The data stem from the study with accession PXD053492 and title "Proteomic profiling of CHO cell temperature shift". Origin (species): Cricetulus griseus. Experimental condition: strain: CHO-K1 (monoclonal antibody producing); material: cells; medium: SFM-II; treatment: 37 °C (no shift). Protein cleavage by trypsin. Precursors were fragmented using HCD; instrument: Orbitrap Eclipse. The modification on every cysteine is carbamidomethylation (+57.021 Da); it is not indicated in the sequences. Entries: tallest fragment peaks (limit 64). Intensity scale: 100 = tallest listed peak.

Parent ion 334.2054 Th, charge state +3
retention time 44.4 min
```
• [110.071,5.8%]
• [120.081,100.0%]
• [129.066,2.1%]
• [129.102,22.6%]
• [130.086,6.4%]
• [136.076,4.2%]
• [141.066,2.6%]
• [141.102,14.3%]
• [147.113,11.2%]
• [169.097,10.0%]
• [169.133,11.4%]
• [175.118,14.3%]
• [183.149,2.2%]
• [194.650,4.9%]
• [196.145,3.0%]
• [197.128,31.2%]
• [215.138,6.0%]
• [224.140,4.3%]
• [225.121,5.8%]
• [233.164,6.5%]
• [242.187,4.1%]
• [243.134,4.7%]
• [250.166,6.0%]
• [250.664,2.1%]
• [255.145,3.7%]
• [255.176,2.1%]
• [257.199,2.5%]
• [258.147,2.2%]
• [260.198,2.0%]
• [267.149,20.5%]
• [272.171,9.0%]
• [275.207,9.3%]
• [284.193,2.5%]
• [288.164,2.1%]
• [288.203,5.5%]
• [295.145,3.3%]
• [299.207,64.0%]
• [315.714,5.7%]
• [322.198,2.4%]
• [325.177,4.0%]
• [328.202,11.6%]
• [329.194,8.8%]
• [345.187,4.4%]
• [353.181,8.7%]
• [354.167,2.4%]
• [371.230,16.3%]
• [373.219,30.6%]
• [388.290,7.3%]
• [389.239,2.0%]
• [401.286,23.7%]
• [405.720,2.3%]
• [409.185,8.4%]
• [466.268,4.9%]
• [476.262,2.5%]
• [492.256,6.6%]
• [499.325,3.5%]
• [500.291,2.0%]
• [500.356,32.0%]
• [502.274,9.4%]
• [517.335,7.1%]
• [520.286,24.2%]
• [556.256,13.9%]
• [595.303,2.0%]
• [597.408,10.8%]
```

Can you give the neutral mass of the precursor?
Result 999.594 Da; calc: (m/z − 1.00728) × 3.

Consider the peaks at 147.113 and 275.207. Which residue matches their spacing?
The spacing of 128.094 matches lysine (K), whose residue mass is 128.095.

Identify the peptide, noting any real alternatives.
QLELEIKK
Confidence: 99%
Close rivals: none

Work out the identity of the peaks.
| m/z | ion |
|---|---|
| 147.11 | y1 |
| 275.21 | y2 |
| 388.29 | y3 |
| 194.65 | y3^2 |
| 517.34 | y4 |
| 315.71 | y5^2 |
| 129.10 | y1-18 |
| 130.09 | y1-17 |
| 257.20 | y2-18 |
| 499.33 | y4-18 |
| 250.17 | y4-18^2 |
| 371.23 | y6-18^2 |
| 224.14 | b2-18 |
| 225.12 | b2-17 |
| 353.18 | b3-18 |
| 354.17 | b3-17 |
| 466.27 | b4-18 |
| 595.30 | b5-18 |
| 328.20 | precursor-18^3 |

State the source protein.
Charged multivesicular body protein 2b-like protein (H671_4g12712, A0A061I2E2), residues 75 to 82; it is shared, with other genes numbering 2.

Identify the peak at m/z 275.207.
It is y2 at m/z 275.207: the last 2 residues (KK), charge 1+.

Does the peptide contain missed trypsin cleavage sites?
The enzyme failed to cut after K7, giving a count of 1.

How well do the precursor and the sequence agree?
By calculation the m/z is 334.2061, which means an error of -2.1 ppm.